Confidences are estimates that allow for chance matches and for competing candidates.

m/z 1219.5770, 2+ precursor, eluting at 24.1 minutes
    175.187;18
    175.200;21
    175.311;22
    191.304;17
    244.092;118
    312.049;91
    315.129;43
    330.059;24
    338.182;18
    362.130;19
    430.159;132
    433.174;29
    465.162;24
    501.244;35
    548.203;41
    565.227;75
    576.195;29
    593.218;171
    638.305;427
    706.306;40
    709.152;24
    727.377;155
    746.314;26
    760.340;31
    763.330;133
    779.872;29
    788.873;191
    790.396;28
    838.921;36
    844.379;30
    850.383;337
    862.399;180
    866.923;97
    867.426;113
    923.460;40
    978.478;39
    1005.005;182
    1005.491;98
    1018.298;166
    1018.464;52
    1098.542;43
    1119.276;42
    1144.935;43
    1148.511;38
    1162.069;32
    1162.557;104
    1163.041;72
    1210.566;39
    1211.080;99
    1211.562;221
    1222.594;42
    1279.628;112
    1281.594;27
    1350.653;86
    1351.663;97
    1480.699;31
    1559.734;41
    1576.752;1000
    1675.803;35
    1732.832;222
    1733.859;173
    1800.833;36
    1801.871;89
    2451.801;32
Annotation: 244.092: b2, 315.129: b3, 338.182: y2, 430.159: b4, 501.244: y3, 565.227: a5, 576.195: b5-17, 593.218: b5, 638.305: y4, 706.306: b6, 763.330: b7, 779.872: y13-18^2, 788.873: y13^2, 844.379: b8-18, 850.383: y6, 862.399: b8, 866.923: y15^2, 867.426: y15^2 isotope, 923.460: y16^2, 978.478: y7, 1005.005: y17^2, 1162.069: y20^2, 1210.566: parent-18^2, 1211.080: parent-17^2, 1222.594: y9, 1279.628: y10, 1350.653: y11, 1351.663: y11 isotope, 1559.734: y13-17, 1576.752: y13, 1675.803: y14, 1732.832: y15, 1800.833: b17
Assignment: DQADYIGVPEAGPFKPDHYRY
Confidence in the match: firm, 99%
Alternative assignments: n/a
Theoretical neutral mass: 2437.1339 Da
Mass error: +2.3 ppm
Bonds covered: 16 of 20
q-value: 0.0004
Source protein: Adenosylhomocysteinase (ahcY, Q9ABH0)
Position in protein: 443-463
Measured neutral mass: 2437.139 Da
Residues the ladder does not order: P9-E10, P13-F14, P16-D17, R20-Y21

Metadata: The sample was taken from Caulobacter vibrioides NA1000. Conditions of this sample: strain: NA1000; material: cells; genotype: wild type; time: exponential phase; medium: PYE; extract: SCX fraction, IMAC phosphopeptide enrichment. The peptides result from digestion with trypsin. For these measurements the instrument was Q Exactive and fragmentation was done by HCD.